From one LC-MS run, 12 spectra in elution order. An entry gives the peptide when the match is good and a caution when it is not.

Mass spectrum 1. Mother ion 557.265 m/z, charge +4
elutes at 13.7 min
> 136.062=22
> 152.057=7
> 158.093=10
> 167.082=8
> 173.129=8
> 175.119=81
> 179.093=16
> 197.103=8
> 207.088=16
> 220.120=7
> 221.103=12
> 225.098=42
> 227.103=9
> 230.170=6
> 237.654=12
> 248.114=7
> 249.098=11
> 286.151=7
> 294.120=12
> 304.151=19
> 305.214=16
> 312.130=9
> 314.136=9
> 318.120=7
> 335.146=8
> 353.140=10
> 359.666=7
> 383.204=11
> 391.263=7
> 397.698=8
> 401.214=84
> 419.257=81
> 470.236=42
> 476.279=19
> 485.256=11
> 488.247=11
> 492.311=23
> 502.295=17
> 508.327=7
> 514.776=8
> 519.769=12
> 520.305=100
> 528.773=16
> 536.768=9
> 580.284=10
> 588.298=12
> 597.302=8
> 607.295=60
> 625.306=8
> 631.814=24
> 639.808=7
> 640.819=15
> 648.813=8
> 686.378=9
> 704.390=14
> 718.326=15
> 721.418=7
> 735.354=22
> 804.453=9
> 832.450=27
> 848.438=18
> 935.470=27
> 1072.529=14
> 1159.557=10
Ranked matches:
#1 [TMTpro]-NTPSQHSHSIQHS[Phospho]PER (99%)
Molecular formula: C83[13C]7H142N29[15N]2O33P; Calculated monoisotopic mass: 2225.0299 Da; Matched intensity: 80%; From protein: Bcl-2-associated transcription factor 1 (Bclaf1, Q8K019); Location: 255-270; Organism: Mus musculus; Neutral mass: 2225.031 Da
Peak annotations:
158.09: y1-NH3
175.12: y1
197.10: internal HS-CO
207.09: internal HS-H2O
225.10: internal HS
227.10: internal PE
286.15: y2-H2O
294.12: internal SHS-H2O
304.15: y5-H3PO4(2+)
305.21: cleaved tag
312.13: internal SHS
353.14: y5(2+)
383.20: y3-H2O
391.26: a1
401.21: y3
419.26: b1
470.24: y4-H3PO4
485.26: b6(2+)
492.31: a2
502.30: b2-H2O
519.77: b7-H2O(2+)
520.31: b2
528.77: b7(2+)
536.77: y9-H3PO4(2+)
580.28: y10-H3PO4(2+)
588.30: b8-H2O(2+)
597.30: b8(2+)
607.30: y5-H3PO4
631.81: b9-H2O(2+)
640.82: b9(2+)
648.81: y11-H3PO4(2+)
686.38: b4-H2O
704.39: b4
735.35: y6-H3PO4
804.45: a5
832.45: b5
848.44: y7-H3PO4
935.47: y8-H3PO4
1072.53: y9-H3PO4
1159.56: y10-H3PO4

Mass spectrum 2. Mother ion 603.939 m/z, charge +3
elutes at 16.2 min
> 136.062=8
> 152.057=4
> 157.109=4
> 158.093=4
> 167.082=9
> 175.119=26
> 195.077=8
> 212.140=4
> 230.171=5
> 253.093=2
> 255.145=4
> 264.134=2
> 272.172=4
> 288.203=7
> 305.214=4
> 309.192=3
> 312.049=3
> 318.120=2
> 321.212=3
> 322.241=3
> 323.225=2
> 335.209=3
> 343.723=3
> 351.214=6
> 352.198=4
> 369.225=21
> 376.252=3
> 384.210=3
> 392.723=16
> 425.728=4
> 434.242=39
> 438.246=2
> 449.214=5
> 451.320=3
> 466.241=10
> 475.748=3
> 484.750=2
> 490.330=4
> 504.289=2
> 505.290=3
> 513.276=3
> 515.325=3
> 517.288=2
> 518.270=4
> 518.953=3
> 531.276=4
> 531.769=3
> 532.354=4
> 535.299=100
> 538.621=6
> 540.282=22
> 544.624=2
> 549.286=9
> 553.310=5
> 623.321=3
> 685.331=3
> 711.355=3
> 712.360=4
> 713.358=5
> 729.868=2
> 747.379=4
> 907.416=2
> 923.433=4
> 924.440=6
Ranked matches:
#1 [TMTpro]-ARHDT[Phospho]PDPS[Phospho]PPR (99%)
Molecular formula: C64[13C]7H115N21[15N]2O28P2; Calculated monoisotopic mass: 1808.7933 Da; Matched intensity: 61%; From protein: BUD13 homolog (Bud13, Q8R149); Organism: Mus musculus; Neutral mass: 1808.795 Da
Peak annotations:
157.11: y1-H2O
158.09: y1-NH3
175.12: y1
253.09: internal HD
255.15: y2-NH3
272.17: y2
305.21: cleaved tag
335.21: b3(2+)
351.21: y3-H2O
352.20: y3-NH3
369.23: y3
376.25: b1
384.21: b4-NH3(2+)
392.72: b4(2+)
434.24: b5-H3PO4(2+)
438.25: y4-H3PO4
515.33: b2-NH3
532.35: b2
535.30: y5-H3PO4
540.28: b7-H3PO4(2+)
747.38: y7-H3PO4

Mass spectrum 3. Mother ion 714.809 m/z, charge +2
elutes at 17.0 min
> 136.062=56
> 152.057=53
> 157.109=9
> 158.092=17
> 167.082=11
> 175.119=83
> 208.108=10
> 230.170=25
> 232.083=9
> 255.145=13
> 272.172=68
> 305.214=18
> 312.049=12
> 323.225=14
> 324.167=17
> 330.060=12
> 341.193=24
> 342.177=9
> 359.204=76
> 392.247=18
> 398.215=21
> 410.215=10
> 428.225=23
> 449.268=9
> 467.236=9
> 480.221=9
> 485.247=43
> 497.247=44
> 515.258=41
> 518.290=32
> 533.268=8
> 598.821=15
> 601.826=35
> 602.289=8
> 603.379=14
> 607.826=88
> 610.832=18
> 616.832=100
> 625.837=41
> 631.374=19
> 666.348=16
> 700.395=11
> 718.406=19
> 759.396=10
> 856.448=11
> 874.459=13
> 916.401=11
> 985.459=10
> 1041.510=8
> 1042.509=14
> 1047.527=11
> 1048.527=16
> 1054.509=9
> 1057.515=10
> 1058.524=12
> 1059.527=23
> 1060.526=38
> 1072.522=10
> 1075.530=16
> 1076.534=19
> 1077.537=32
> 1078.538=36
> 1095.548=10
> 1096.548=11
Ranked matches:
#1 [TMTpro]-SGS[Phospho]ISSS[Phospho]PSR (95%)
Molecular formula: C45[13C]7H92N14[15N]2O26P2; Calculated monoisotopic mass: 1427.6019 Da; Matched intensity: 27%; From protein: Delta(14)-sterol reductase LBR (Lbr, Q3U9G9); Location: 65-74; Organism: Mus musculus; Neutral mass: 1427.603 Da
Peak annotations:
157.11: y1-H2O
158.09: y1-NH3
175.12: y1
305.21: cleaved tag
341.19: y3-H2O
342.18: y3-NH3
359.20: y3
392.25: b1
428.23: y4-H3PO4
449.27: b2
515.26: y5-H3PO4
518.29: b3-H3PO4
602.29: y6-H3PO4
631.37: b4-H3PO4
718.41: b5-H3PO4

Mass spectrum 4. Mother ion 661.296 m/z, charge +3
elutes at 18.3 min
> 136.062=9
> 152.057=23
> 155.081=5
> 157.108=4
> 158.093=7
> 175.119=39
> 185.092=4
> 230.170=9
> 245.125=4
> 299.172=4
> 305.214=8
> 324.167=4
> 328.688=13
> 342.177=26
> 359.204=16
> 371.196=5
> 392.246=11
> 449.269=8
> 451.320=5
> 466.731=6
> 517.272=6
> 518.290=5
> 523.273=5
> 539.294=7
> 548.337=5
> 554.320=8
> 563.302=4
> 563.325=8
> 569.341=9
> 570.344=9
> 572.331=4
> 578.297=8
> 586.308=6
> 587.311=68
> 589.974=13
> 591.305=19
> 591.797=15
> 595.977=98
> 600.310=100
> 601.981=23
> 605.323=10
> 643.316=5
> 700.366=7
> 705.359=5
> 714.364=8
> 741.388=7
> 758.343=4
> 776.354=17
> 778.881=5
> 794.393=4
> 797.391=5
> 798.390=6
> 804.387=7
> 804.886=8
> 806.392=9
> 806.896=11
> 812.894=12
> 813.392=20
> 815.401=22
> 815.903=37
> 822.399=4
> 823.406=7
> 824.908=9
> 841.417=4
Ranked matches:
#1 [TMTpro]-SGS[Phospho]S[Phospho]PGLRDGSGTPSR (85%)
#2 [TMTpro]-SGSS[Phospho]PGLRDGS[Phospho]GTPSR (5%)
Positional isomers that this scan does not fully resolve.
Molecular formula: C67[13C]7H127N23[15N]2O34P2; Calculated monoisotopic mass: 1980.8628 Da; Matched intensity: 36%; From protein: Serine/arginine repetitive matrix protein 2 (Srrm2, Q8BTI8); Location: 1397-1412; Organism: Mus musculus; Neutral mass: 1980.866 Da
Peak annotations (first sequence):
157.11: y1-H2O
158.09: y1-NH3
175.12: y1
245.13: y2-NH3
305.21: cleaved tag
342.18: y3-NH3
359.20: y3
392.25: b1
449.27: b2
466.73: y9(2+)
517.27: y5
518.29: b3-H3PO4
523.27: y10(2+)
539.29: internal PGLRD
591.31: y12-H2O(2+)
591.80: y12-NH3(2+)
600.31: y12(2+)
643.32: y7-H2O
758.34: y8-H2O
776.35: y8

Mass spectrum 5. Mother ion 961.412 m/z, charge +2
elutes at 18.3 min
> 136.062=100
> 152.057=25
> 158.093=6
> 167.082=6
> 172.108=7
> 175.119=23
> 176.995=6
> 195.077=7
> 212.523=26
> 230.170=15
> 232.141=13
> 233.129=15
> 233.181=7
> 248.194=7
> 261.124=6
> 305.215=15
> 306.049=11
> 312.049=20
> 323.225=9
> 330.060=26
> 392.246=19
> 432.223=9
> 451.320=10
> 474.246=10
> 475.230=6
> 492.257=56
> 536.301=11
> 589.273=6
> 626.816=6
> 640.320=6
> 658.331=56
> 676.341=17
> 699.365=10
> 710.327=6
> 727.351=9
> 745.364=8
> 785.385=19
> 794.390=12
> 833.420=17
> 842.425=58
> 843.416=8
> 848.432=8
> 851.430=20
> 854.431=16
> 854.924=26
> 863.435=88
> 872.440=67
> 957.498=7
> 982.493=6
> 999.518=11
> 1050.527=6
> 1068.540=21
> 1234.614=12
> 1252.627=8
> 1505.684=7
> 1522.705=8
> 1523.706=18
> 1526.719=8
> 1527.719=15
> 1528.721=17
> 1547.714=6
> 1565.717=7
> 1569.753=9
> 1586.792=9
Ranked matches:
#1 [TMTpro]-SGSYSGRS[Phospho]PS[Phospho]PYGR (99%)
Molecular formula: C69[13C]7H119N21[15N]2O31P2; Calculated monoisotopic mass: 1920.8093 Da; Matched intensity: 24%; From protein: Cyclin-dependent kinase 12 (Cdk12, Q14AX6); Location: 315-328; Organism: Mus musculus; Neutral mass: 1920.809 Da
Peak annotations:
158.09: y1-NH3
175.12: y1
232.14: y2
305.22: cleaved tag
392.25: b1
474.25: y4-H2O
475.23: y4-NH3
492.26: y4
536.30: b3
658.33: y6-H3PO4
699.37: b4
843.42: b6
982.49: b7-NH3
999.52: b7
1068.54: b8-H3PO4

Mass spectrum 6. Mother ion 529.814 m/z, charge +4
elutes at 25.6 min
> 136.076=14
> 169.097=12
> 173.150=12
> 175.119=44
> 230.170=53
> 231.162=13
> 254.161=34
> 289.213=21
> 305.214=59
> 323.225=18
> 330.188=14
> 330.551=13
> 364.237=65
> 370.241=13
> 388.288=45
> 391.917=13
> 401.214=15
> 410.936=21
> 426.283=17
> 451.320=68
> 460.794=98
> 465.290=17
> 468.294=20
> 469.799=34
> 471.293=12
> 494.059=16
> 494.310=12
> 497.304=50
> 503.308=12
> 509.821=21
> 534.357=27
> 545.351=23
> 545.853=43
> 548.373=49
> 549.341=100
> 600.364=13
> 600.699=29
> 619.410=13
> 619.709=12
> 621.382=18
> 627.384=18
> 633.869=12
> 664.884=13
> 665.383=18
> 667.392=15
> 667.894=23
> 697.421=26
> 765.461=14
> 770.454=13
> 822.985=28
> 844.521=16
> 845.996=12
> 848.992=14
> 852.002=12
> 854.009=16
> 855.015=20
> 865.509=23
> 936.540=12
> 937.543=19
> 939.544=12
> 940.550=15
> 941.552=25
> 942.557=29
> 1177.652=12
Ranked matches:
#1 [TMTpro]-S[Phospho]PGRRFSGILLPK[TMTpro] (45%)
#2 [TMTpro]-SPGRRFS[Phospho]GILLPK[TMTpro] (45%)
Positional isomers that this scan does not fully resolve.
From protein: Serine/arginine repetitive matrix 1 (Srrm1, F7BWM1); Location: 131-143; Organism: Mus musculus; Neutral mass: 2115.227 Da
Peak annotations (first sequence):
305.21: cleaved tag
451.32: y1
471.29: b2-H3PO4
548.37: y2

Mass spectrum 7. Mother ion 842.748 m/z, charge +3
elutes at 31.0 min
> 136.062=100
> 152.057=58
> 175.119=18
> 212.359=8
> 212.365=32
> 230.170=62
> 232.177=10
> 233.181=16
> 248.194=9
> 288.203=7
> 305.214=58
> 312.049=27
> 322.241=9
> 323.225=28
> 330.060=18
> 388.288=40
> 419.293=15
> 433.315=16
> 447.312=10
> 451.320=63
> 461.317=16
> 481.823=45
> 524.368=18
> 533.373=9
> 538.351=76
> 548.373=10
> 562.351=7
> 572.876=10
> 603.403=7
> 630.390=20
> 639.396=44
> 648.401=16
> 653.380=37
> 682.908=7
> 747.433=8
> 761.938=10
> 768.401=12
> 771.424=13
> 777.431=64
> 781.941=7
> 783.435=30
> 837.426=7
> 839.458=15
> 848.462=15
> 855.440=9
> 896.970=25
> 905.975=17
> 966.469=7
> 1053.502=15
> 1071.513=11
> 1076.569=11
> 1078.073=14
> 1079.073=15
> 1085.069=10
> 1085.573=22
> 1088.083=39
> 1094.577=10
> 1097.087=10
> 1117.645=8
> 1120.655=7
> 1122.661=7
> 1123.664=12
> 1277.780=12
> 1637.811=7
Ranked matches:
#1 [TMTpro]-RK[TMTpro]S[Phospho]LSDSES[Phospho]DDSK[TMTpro] (90%)
Molecular formula: C80[13C]21H173N21[15N]6O42P2; Calculated monoisotopic mass: 2525.2233 Da; Matched intensity: 30%; From protein: Chromobox protein homolog 3 (Cbx3, P23198); Location: 91-103; Organism: Mus musculus; Neutral mass: 2525.222 Da
Peak annotations:
305.21: cleaved tag
447.31: b2(2+)
451.32: y1
461.32: b1
481.82: b3-H3PO4(2+)
538.35: y2
639.40: b6-H3PO4(2+)
653.38: y3
682.91: b7-H3PO4(2+)
747.43: b8-H3PO4(2+)
768.40: y4
837.43: y5-H3PO4
966.47: y6-H3PO4
1053.50: y7-H3PO4
1277.78: b6-H3PO4

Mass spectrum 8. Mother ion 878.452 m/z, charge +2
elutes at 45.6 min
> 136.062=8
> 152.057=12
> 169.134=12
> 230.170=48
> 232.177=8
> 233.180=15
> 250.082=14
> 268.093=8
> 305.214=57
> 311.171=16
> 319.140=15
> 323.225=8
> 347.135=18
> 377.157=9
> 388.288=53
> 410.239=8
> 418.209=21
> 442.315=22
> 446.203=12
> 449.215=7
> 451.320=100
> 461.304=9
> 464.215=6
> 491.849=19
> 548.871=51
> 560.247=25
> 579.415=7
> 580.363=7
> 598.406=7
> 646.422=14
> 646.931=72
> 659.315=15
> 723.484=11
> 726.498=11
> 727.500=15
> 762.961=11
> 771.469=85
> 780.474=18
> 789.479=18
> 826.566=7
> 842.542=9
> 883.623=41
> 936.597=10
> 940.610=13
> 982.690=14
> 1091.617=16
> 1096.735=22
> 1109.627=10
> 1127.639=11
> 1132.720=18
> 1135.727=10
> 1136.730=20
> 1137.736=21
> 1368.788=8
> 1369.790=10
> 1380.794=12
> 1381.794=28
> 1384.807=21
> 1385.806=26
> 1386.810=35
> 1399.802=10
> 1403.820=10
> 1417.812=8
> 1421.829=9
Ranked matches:
#1 [Acetyl]-SS[Phospho]S[Phospho]PVNVK[TMTpro]K[TMTpro] (50%)
#2 [Acetyl]-S[Phospho]SS[Phospho]PVNVK[TMTpro]K[TMTpro] (40%)
#3 [Acetyl]-S[Phospho]S[Phospho]SPVNVK[TMTpro]K[TMTpro] (5%)
Positional isomers that this scan does not fully resolve.
From protein: Heterogeneous nuclear ribonucleoprotein U (Hnrnpu, Q8VEK3); Location: 2-10; Organism: Mus musculus; Neutral mass: 1754.889 Da
Peak annotations (first sequence):
305.21: cleaved tag
311.17: internal PVN
410.24: internal PVNV
451.32: y1
548.87: y4(2+)
598.41: y5(2+)
646.42: internal NVK[TMTpro]
646.93: y6(2+)
842.54: internal PVNVK[TMTpro]
883.62: y2
982.69: y3
1096.74: y4

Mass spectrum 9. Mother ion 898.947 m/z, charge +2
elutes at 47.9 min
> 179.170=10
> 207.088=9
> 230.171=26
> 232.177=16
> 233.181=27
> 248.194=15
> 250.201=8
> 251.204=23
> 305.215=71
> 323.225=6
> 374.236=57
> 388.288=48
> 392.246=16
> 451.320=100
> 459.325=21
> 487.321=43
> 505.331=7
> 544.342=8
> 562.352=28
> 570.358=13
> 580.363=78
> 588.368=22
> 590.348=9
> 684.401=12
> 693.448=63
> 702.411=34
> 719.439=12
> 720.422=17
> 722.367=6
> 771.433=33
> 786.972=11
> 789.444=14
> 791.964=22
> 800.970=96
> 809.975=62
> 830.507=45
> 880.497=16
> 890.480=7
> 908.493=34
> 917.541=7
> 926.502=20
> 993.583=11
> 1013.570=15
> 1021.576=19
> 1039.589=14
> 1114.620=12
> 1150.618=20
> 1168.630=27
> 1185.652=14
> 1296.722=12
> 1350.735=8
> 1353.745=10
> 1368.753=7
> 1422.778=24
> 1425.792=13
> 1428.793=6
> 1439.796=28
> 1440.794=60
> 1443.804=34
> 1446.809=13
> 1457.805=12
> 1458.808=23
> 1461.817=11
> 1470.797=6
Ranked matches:
#1 [TMTpro]-SLT[Phospho]NS[Phospho]HLEK[TMTpro] (85%)
#2 [TMTpro]-S[Phospho]LTNS[Phospho]HLEK[TMTpro] (15%)
Positional isomers that this scan does not fully resolve.
Molecular formula: C59[13C]14H125N15[15N]4O28P2; Calculated monoisotopic mass: 1795.8768 Da; Matched intensity: 33%; From protein: Sodium-coupled neutral amino acid symporter 1 (Slc38a1, Q8K2P7); Location: 52-60; Organism: Mus musculus; Neutral mass: 1795.879 Da
Peak annotations (first sequence):
305.22: cleaved tag
392.25: b1
451.32: y1
487.32: b2-H2O
505.33: b2
562.35: y2-H2O
580.36: y2
588.37: b3-H3PO4
693.45: y3
702.41: b4-H3PO4
830.51: y4
1013.57: y6-H3PO4

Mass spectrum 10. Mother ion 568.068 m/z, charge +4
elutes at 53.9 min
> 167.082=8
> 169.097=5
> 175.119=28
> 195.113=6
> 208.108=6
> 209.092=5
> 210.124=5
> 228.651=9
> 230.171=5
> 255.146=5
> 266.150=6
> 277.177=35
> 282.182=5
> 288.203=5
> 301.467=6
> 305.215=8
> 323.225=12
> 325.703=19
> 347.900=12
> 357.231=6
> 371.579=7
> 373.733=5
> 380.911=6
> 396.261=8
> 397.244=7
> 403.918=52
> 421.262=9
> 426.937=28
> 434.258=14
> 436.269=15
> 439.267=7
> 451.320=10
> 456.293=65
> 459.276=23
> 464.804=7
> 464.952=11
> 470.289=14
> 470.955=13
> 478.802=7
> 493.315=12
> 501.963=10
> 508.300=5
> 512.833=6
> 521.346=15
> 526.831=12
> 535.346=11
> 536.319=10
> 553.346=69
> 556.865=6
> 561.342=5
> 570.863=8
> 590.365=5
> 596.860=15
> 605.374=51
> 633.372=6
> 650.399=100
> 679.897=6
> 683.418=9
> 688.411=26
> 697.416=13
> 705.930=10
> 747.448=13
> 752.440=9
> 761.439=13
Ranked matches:
#1 [TMTpro]-ERRPLIAS[Phospho]PSQPPPALR (95%)
Molecular formula: C91[13C]7H167N28[15N]2O29P; Calculated monoisotopic mass: 2268.2428 Da; Matched intensity: 56%; From protein: E3 ubiquitin-protein ligase UHRF1 (Uhrf1, Q8VDF2); Location: 282-298; Organism: Mus musculus; Neutral mass: 2268.243 Da
Peak annotations:
169.10: internal PA
175.12: y1
195.11: internal PP
228.65: y4(2+)
266.15: internal PPA
277.18: y5(2+)
282.18: internal PAL
288.20: y2
305.22: cleaved tag
325.70: y6(2+)
357.23: b6(3+)
373.73: b3(2+)
380.91: b7(3+)
434.26: b1
439.27: y4-NH3
456.29: y4
470.29: b5-NH3(2+)
478.80: b5(2+)
526.83: b6-NH3(2+)
535.35: b6(2+)
536.32: y5-NH3
553.35: y5
570.86: b7(2+)
590.37: b2
605.37: b8-H3PO4(2+)
633.37: y6-NH3
650.40: y6
697.42: b10-H3PO4(2+)

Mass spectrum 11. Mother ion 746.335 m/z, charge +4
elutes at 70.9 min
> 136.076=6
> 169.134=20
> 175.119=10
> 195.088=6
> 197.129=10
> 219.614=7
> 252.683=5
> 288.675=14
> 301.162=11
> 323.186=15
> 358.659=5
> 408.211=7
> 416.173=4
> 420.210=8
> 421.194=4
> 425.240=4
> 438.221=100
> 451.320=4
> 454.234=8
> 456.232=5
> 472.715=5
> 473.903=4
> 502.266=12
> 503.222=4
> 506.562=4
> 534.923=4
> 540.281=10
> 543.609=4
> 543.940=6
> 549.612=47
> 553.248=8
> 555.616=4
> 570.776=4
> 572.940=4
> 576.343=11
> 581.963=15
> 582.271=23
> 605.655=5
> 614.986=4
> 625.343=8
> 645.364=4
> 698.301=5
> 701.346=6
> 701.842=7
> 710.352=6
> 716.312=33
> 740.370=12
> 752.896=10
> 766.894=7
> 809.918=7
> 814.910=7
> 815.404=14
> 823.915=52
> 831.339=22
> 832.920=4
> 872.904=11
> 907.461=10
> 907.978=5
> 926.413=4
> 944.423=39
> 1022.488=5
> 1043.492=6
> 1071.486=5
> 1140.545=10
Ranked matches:
#1 [TMTpro]-RDS[Phospho]FDDRGPSLNPVLDYDHGS[Phospho]R (99%)
Molecular formula: C114[13C]7H187N35[15N]2O47P2; Calculated monoisotopic mass: 2981.3031 Da; Matched intensity: 66%; Neutral mass: 2981.311 Da
Peak annotations:
136.08: imm Y
169.13: internal PV-CO
175.12: y1
195.09: internal HG
197.13: internal PV
219.61: y4-H3PO4(2+)
288.68: b2(2+)
301.16: y3-H3PO4
323.19: b3-H3PO4(2+)
358.66: y6-H3PO4(2+)
416.17: y7-H3PO4(2+)
425.24: internal PVLD
438.22: y4-H3PO4
454.23: b5-H3PO4(2+)
472.72: y8-H3PO4(2+)
503.22: b5(2+)
506.56: b10(3+)
553.25: y5-H3PO4
570.78: y10-H3PO4(2+)
576.34: b2
582.27: b12(3+)
645.36: b3-H3PO4
710.35: b10-H3PO4(2+)
716.31: y6-H3PO4
766.89: b11-H3PO4(2+)
823.92: b12-H3PO4(2+)
831.34: y7-H3PO4
872.90: b12(2+)
907.46: b5-H3PO4
944.42: y8-H3PO4
1022.49: b6-H3PO4
1043.49: y9-H3PO4
1140.55: y10-H3PO4

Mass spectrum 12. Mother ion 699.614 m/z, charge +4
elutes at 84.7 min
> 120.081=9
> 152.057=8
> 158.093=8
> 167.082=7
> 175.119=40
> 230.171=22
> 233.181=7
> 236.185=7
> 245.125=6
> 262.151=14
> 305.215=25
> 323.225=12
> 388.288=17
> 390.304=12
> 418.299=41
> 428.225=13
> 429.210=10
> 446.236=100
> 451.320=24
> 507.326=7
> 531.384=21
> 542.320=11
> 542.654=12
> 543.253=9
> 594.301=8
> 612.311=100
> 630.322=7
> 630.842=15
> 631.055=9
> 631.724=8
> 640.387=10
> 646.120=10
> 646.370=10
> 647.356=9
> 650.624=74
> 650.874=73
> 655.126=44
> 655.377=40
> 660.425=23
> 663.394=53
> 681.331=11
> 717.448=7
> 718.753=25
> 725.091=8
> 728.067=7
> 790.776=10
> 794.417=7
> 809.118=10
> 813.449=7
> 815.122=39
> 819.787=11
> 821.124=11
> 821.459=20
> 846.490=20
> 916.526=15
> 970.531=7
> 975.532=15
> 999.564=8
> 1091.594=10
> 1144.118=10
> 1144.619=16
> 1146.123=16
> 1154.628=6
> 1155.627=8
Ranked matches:
#1 [TMTpro]-LLEGEEERLK[TMTpro]LS[Phospho]PS[Phospho]PSSR (99%)
Molecular formula: C102[13C]14H199N27[15N]4O43P2; Calculated monoisotopic mass: 2794.4164 Da; Matched intensity: 39%; Neutral mass: 2794.427 Da
Peak annotations:
158.09: y1-NH3
175.12: y1
245.13: y2-NH3
262.15: y2
305.22: cleaved tag
390.30: a1
418.30: b1
428.23: y4-H2O
429.21: y4-NH3
446.24: y4
531.38: b2
612.31: y6-H3PO4
630.84: b8(2+)
640.39: b11(3+)
660.43: b3
717.45: b4
846.49: b5
975.53: b6

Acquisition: Sample organism: Mus musculus. The sample: run type: fraction series; material: leukemia cells from xenograft; health: CRLF2-rearranged Ph-like B-cell acute lymphoblastic leukemia; treatment: ruxolitinib in vivo; extract: TiO2 phosphopeptide enrichment; mixed channels: ruxolitinib 0, 3, 7, 28, 56 days in two xenograft models; fraction: 8. enzyme=trypsin. Acquired on Q Exactive HF with HCD.